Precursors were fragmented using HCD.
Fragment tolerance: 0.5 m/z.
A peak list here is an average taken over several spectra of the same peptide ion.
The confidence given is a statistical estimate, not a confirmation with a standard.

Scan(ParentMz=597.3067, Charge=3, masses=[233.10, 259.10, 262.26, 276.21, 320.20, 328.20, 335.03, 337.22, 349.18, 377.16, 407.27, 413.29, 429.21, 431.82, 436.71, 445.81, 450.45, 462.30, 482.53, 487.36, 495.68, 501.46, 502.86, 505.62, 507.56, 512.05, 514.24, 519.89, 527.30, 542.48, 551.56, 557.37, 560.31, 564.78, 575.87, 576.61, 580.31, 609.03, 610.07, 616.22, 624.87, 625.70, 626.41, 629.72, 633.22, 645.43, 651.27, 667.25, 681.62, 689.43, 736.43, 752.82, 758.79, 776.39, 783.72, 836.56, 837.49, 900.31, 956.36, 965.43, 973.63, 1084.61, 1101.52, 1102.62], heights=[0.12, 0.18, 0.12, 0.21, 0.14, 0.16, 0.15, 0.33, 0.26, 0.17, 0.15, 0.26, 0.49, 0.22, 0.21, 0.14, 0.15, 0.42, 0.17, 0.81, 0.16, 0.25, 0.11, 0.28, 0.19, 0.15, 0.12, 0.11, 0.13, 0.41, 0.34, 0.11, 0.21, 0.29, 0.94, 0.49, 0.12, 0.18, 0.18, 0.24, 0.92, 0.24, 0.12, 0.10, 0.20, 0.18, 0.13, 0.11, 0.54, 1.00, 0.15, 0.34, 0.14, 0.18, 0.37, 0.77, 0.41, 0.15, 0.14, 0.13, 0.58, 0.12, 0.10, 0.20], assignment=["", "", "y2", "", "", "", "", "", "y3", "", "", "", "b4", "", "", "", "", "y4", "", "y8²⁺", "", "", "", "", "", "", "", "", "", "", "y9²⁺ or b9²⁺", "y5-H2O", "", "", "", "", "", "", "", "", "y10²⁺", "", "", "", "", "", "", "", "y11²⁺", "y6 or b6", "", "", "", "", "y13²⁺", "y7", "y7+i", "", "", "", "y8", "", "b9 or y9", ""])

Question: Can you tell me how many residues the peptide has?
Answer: Its length is 15 residues.

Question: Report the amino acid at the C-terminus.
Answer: Arginine, written R.

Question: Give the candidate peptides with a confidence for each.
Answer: Q(pyro)IGM(ox)IFQHFNLLSSR
Reliability: secure, 99%

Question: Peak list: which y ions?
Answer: y2, y3, y4, y7, y8, y10, y11 and y13.

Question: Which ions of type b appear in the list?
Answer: b4.

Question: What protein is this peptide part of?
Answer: Methionine import ATP-binding protein MetN (metN, P30750), residues 83 to 97.

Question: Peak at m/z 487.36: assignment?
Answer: m/z 487.36 represents y8²⁺, namely the last 8 residues (HFNLLSSR), charge 2+.